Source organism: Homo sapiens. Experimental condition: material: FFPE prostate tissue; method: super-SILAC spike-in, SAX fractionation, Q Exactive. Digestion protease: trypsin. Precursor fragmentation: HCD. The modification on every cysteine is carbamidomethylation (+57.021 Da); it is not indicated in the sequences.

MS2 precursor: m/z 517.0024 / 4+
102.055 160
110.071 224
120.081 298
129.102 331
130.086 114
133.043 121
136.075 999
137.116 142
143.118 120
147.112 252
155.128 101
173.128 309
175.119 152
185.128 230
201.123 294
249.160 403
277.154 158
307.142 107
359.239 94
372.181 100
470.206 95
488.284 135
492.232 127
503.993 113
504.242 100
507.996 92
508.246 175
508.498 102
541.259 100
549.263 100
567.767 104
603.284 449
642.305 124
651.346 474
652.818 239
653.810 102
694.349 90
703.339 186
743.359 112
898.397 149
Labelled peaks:
m/z 102.055: imm. E
m/z 110.071: imm. H
m/z 129.102: y1-18
m/z 130.086: y1-17
m/z 133.043: imm. C(cam)
m/z 136.075: imm. Y
m/z 147.112: y1
m/z 173.128: internal TV-28
m/z 201.123: internal TV
m/z 249.160: internal IY-28
m/z 277.154: internal IY
m/z 307.142: y2
m/z 372.181: b7-18^2
m/z 470.206: y3
m/z 541.259: b5-18
m/z 567.767: y9^2
m/z 603.284: y10^2
m/z 642.305: b6-18
m/z 652.818: y11^2
m/z 703.339: y12^2
m/z 743.359: b7-18
m/z 898.397: y7
Match: KN[+0.9840]LDSTTVAVHGEEIYCK (prob. 90%)
PTMs: deamidation on N2
Bonds covered: 8 of 17
Protein match: Cysteine and glycine-rich protein 1 (CSRP1, P21291)
Location: 42-59
Protein's organism: Homo sapiens
Measured neutral mass: 2063.980 Da